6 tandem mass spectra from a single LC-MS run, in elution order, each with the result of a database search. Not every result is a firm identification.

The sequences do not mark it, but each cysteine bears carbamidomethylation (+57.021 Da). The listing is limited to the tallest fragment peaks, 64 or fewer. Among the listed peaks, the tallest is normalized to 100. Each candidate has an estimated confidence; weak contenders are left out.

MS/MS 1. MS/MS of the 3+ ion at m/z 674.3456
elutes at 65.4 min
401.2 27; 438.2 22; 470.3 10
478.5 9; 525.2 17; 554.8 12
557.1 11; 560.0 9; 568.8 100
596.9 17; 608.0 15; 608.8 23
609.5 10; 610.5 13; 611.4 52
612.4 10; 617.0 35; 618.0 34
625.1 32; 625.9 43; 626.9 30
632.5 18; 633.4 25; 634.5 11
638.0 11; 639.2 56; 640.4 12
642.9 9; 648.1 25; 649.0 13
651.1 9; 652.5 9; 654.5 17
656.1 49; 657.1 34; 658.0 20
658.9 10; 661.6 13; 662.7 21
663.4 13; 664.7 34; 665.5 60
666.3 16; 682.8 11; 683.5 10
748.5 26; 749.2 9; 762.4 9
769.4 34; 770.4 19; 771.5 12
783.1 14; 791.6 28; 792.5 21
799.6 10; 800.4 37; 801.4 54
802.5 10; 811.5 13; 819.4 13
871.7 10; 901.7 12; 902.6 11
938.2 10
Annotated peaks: 438.2: y4, 525.2: y5, 656.1: y6, 769.4: y7, 478.5: y9++, 560.0: y10++, 801.4: b7, 748.5: b13++, 770.4: y7 isotope, 802.5: b7 isotope
Plausible peptides:
1) GLRPDVYTYSVIMSGYAK isolated at M+1 (very strong, 99%)
Theoretical neutral mass: 2019.0135 Da
Bonds covered: 7 of 17
Stretches of unproven order: G1-Y7, S10-V11, G15-K18

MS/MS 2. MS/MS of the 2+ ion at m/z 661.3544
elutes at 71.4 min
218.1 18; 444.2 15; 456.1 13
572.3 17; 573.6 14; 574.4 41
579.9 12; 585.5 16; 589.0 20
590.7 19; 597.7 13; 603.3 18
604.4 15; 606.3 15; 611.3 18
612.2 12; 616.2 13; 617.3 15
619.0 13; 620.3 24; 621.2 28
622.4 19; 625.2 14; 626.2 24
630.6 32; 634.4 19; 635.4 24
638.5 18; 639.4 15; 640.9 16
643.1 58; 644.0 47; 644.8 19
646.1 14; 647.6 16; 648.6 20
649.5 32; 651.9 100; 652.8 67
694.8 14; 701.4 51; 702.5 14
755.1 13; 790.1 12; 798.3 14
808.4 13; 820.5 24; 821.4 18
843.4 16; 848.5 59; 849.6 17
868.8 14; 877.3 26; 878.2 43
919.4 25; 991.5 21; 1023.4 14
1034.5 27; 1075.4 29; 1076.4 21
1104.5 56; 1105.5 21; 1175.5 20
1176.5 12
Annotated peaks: 218.1: y2, 444.2: y4, 572.3: y5, 701.4: y6, 848.5: y7, 919.4: y8, 1034.5: y9, 574.4: y10++, 621.2: b6, 991.5: b9, 1104.5: b10, 1175.5: b11, 456.1: b5-H2O, 603.3: b6-H2O, 651.9: parent-H2O++, 702.5: y6 isotope, 849.6: y7 isotope, 1105.5: b10 isotope, 1176.5: b11 isotope
Plausible peptides:
1) SSLDAFQ[Deamidated]QILAK (moderate, 70%)
2) SSLDAFQQ[Deamidated]ILAK (very weak, 30%)
Too few site-determining ions to place the modification firmly.

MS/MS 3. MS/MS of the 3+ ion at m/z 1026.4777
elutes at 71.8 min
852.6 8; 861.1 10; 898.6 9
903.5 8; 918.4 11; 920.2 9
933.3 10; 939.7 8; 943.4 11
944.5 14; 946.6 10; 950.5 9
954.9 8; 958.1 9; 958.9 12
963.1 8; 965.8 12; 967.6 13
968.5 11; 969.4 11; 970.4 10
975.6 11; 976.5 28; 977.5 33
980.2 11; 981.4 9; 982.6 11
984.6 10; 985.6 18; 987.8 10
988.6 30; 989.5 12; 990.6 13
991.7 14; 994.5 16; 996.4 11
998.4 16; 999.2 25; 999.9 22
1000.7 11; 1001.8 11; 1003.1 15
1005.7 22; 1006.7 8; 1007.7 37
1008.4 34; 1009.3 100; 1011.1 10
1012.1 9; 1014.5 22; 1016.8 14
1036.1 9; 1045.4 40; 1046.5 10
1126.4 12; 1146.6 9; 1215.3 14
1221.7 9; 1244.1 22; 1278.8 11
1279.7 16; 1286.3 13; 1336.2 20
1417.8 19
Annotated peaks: 988.6: y9, 1045.4: y10, 1146.6: y11, 1126.4: b11, 989.5: y9 isotope, 1046.5: y10 isotope
Plausible peptides:
1) GVAADLSHCNTPSQVMDFTGPAELASCLK isolated at M+1 (weak, 50%)

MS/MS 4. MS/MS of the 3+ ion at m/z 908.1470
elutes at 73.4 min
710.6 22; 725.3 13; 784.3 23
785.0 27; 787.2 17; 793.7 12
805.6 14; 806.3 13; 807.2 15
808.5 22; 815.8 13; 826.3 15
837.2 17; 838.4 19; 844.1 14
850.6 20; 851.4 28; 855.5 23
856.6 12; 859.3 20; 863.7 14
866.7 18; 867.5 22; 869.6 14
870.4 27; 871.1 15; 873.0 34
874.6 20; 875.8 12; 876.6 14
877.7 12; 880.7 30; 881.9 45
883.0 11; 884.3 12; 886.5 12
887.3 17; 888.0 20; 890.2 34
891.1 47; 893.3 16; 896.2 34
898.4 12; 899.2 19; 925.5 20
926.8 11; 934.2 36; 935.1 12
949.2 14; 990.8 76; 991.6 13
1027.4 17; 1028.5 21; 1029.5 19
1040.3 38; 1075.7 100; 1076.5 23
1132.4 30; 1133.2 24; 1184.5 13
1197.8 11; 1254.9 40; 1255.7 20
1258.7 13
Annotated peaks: 806.3: y15++, 934.2: y17++, 990.8: y18++, 1040.3: y19++, 1075.7: y20++, 1132.4: y21++, 1197.8: y22++, 1254.9: y23++, 855.5: b8, 949.2: b18++, 856.6: b8 isotope
Plausible peptides:
1) NVNMIAVLQQGQVIETGTHDELLAK isolated at M+1 (strong, 90%)
Theoretical neutral mass: 2720.4167 Da
Bonds covered: 9 of 24
Stretches of unproven order: N1-V2, G11-T18, H19-K25

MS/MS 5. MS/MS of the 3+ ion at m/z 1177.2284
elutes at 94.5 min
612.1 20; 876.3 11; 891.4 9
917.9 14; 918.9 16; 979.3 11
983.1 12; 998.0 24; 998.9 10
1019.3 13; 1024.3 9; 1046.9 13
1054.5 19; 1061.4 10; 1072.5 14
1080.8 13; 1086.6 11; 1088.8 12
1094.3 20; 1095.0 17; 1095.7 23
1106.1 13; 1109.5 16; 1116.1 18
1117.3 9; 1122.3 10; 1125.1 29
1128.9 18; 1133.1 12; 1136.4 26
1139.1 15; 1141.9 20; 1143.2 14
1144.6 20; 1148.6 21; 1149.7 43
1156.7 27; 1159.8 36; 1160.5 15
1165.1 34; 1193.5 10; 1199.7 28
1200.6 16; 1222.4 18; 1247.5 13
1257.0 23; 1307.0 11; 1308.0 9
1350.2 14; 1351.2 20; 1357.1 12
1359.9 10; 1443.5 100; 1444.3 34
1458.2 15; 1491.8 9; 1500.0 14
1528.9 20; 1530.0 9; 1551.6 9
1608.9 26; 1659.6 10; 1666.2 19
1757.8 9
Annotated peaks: 1222.4: y12, 917.9: y18++, 1199.7: y23++, 1307.0: y25++, 1350.2: y26++, 1443.5: y28++, 1500.0: y29++, 891.4: y9 or b17++
Plausible peptides:
1) AIECGIDASTIASYIESFSYGAPPHGGFGVGLER isolated at M+1 (moderate, 65%)

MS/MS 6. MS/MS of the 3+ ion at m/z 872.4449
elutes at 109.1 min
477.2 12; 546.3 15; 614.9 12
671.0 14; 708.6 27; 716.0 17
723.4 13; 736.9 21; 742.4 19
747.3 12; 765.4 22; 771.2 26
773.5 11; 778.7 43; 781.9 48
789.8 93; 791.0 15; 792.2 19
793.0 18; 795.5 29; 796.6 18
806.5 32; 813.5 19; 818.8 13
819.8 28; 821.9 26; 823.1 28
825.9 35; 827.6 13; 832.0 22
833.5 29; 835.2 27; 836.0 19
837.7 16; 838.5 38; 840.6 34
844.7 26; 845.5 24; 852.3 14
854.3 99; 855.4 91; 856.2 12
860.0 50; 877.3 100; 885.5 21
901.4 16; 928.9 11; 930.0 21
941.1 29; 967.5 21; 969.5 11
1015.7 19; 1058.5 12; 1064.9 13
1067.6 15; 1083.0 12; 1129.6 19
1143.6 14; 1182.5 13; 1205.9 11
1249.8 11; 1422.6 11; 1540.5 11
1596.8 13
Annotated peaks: 852.3: y17++, 1067.6: y22++, 765.4: b8, 969.5: b10, 1129.6: b11, 877.3: b18++, 1083.0: b22++, 546.3: y5-NH3, 747.3: b8-H2O
Plausible peptides:
1) GIM[Oxidation]YGAVGFGCGIVGQGIANLIMTAK isolated at M+1 (weak, 45%)

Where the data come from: enzyme=trypsin. Acquired with CID fragmentation. The fragment scans are low resolution (about ±0.5 m/z).